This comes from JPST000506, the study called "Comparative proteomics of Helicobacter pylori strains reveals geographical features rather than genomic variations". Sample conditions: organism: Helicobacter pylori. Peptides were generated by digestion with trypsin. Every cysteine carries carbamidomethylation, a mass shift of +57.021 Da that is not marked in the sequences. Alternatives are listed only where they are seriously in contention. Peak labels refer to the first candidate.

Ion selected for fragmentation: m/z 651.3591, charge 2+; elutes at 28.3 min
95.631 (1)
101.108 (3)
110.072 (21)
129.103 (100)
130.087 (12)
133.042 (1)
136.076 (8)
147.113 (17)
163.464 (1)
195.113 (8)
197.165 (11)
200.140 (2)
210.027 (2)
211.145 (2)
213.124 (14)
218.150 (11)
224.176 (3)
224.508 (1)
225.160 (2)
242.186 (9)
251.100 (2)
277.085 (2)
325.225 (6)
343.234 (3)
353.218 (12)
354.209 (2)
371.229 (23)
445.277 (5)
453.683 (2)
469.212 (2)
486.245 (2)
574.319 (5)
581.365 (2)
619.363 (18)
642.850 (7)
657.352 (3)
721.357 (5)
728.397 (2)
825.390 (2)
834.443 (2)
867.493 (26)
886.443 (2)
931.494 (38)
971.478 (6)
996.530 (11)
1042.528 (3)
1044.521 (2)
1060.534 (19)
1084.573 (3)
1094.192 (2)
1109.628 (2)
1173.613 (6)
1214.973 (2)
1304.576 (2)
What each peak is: y1-H2O 129.10 | y8 931.49 | y8-CH4SO 867.49 | b3 371.23 | y9 1060.53 | precursor-CH4SO²⁺ 619.36 | y1 147.11 | b3-H2O 353.22 | y1-NH3 130.09 | y9-CH4SO 996.53 | y2 218.15 | b2 242.19 | precursor-NH3²⁺ 642.85 | b8 971.48 | y10 1173.61 | y4 445.28 | y6 721.36 | y5 574.32 | a1 101.11 | b9 1084.57 | b2-H2O 224.18 | a3 343.23 | y9-H2O 1042.53 | y6-CH4SO 657.35 | b2-NH3 225.16 | y2-H2O 200.14 | b5 581.37 | b6 728.40 | y7 834.44 | b8²⁺ 486.25 | int PI 211.15 | int M(ox)E 277.09
Peptide call: KIEPIM(ox)ENLAK
Assignment confidence: near certain, 99%
PTMs: oxidation on M6
Calculated monoisotopic mass: 1300.7061 Da
Bond coverage: 10 of 10
Precursor neutral mass: 1300.704 Da